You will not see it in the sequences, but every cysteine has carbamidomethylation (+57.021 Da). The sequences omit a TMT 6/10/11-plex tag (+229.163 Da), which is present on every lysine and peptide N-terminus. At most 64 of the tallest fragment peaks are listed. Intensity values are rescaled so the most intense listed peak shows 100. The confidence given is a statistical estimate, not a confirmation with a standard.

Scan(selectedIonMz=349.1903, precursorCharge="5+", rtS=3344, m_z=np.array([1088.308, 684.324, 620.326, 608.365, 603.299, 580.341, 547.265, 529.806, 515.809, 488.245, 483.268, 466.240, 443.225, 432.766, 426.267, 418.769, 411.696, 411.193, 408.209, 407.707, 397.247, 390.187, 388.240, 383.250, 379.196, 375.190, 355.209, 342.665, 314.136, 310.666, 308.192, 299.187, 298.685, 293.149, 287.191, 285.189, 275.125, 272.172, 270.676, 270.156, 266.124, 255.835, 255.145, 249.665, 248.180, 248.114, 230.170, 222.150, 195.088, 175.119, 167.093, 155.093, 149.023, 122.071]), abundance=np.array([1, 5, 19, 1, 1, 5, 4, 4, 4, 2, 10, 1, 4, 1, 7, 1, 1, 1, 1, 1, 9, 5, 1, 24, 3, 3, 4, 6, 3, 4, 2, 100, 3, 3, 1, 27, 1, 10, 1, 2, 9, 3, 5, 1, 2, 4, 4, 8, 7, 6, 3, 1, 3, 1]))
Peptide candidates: {"GRPGPVAGHHQM[Oxidation]PR": "99%"}
Molecular formula: C71[13C]4H121N26[15N]O19S | Bond coverage: 11 of 13 | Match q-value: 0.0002 | Protein: Protein transport protein Sec31A (SEC31A, O94979) | Residues: 812-825 | Observed mass: 1740.915 Da
What each peak is:
ion	m/z
y1	175.12
y2	272.17
y4	547.27
y5	684.32
y5++	342.67
y6++	411.19
b1	287.19
b2++	222.15
b3++	270.68
b4++	299.19
b6++	397.25
b7++	432.77
b9++	529.81
y2-NH3	255.15
y3-CH4SO	355.21
y4-CH4SO	483.27
y5-CH4SO	620.33
y5-CH4SO++	310.67
y6-CH4SO++	379.20
b2-NH3	426.27
b4-NH3	580.34
b6-H2O++	388.24
GH-CO internal	167.09
GH internal	195.09
HQ internal	266.12
HH internal	275.13
whole tag	230.17
y6++ isotope	411.70

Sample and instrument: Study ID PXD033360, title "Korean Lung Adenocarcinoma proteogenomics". Organism(s): Homo sapiens. Sample conditions: material: lung tissue; clinical group: never-smoker lung adenocarcinoma without EGFR or ALK alteration; extract: tryptic peptides, high-pH reversed-phase fraction, global proteome; fraction: 10. Proteins were subjected to digestion with trypsin. The peptide ions were fragmented by HCD; the mass spectrometer was Q Exactive.